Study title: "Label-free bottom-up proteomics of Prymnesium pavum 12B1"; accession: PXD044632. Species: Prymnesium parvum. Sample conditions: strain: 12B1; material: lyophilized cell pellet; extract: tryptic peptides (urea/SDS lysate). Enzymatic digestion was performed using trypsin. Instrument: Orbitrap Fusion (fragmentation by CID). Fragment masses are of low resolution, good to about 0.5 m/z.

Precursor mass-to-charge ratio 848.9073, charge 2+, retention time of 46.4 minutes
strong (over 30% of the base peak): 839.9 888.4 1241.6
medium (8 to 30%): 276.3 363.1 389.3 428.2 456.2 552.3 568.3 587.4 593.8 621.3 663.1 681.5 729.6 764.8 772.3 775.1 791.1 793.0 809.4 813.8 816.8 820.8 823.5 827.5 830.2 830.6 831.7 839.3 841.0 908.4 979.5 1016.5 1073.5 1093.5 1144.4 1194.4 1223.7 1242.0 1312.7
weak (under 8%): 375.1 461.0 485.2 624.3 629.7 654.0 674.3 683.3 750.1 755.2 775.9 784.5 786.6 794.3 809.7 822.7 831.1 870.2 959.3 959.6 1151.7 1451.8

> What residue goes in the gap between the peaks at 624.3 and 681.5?
For a gap of 57.2, the match is glycine (G), with residue mass 57.0.

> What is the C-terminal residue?
R, that is, arginine.

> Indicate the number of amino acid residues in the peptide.
Its length is 18 residues.

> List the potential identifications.
1. LAAEAPAGGAPSEAEEAR, confident

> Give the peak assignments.
375.1	y(3)
791.1	y(7)
888.4	y(8)
959.3	y(9)
1016.5	y(10)
1073.5	y(11)
1144.4	y(12)
1241.6	y(13)
621.3	y(13) 2+
1312.7	y(14)
456.2	b(5)
624.3	b(7)
681.5	b(8)
809.4	b(10)
1451.8	b(16)
428.2	a(5)
839.9	parent-H2O 2+

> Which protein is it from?
PWI domain-containing protein (AB1Y20_012868, A0AB34IJ29), residues 252 to 269.

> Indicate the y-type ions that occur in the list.
y3, y7, y8, y9, y10, y11, y12, y13 and y14.

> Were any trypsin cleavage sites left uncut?
Missed sites: 0.

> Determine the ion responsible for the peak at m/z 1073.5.
The peak at m/z 1073.5 is y(11): the last 11 residues (GGAPSEAEEAR), charge 1+.